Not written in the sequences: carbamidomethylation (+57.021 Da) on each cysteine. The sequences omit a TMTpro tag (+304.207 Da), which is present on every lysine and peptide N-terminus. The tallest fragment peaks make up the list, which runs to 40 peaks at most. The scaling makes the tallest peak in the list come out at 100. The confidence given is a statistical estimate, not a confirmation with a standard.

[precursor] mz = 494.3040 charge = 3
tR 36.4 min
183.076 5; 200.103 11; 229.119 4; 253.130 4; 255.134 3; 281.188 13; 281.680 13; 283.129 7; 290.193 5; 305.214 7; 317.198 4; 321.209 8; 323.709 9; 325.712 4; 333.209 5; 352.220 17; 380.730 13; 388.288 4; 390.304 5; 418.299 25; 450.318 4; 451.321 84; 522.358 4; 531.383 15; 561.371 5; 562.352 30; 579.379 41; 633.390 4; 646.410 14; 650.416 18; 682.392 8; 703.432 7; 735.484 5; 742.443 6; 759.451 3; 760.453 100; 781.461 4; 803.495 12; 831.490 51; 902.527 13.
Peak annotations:
m/z 760.453: b5
m/z 451.321: y1
m/z 831.490: b6
m/z 579.379: y2
m/z 562.352: y2-NH3
m/z 418.299: b1
m/z 650.416: y3
m/z 531.383: b2
m/z 646.410: b3
m/z 902.527: b7
m/z 281.680: y2-NH3++
m/z 803.495: a6
m/z 200.103: AQ internal
m/z 305.214: whole tag
m/z 703.432: b4
m/z 742.443: b5-H2O
m/z 390.304: a1
m/z 290.193: y2++
m/z 561.371: y2-H2O
m/z 633.390: y3-NH3
m/z 325.712: y3++
m/z 317.198: y3-NH3++
m/z 229.119: ID internal
Candidates:
1. IIDGGAAQK: 99%
Modified residues: only the fixed ones | Monoisotopic mass: 1479.8906 Da | Protein match: Disks large homolog 2 (Dlg2, Q91XM9) | Location: 227-235 | Species: Mus musculus | Measured neutral mass: 1479.890 Da

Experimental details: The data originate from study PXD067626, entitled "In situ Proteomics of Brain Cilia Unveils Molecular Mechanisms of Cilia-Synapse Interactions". Sample species: Mus musculus. Sample conditions: extract: streptavidin-enriched biotinylated proteins; fraction: fraction 6. Proteins were cut into peptides with trypsin. The peptide ions were fragmented by HCD.